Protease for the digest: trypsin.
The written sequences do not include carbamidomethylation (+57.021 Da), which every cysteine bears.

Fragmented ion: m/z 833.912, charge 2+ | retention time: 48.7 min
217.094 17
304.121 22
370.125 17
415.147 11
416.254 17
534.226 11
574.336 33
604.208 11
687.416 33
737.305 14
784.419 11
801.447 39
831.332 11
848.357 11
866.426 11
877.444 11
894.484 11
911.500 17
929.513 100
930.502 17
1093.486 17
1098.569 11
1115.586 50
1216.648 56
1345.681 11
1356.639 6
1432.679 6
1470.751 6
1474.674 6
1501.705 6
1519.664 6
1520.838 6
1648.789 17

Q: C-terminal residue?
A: Arginine [R].

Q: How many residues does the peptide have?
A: 14 residues.

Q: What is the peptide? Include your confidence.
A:
1. FSSETWQNLGTLQR (99%)

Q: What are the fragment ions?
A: 416.254 -> y3; 574.336 -> y5; 687.416 -> y6; 801.447 -> y7; 929.513 -> y8; 1115.586 -> y9; 1216.648 -> y10; 1345.681 -> y11; 1432.679 -> y12; 1093.486 -> b9; 784.419 -> y7-NH3; 911.500 -> y8-H2O; 1098.569 -> y9-NH3; 1501.705 -> y13-H2O; 217.094 -> b2-H2O; 304.121 -> b3-H2O; 534.226 -> b5-H2O; 848.357 -> b7-H2O; 1474.674 -> b13-H2O; 930.502 -> y8 13C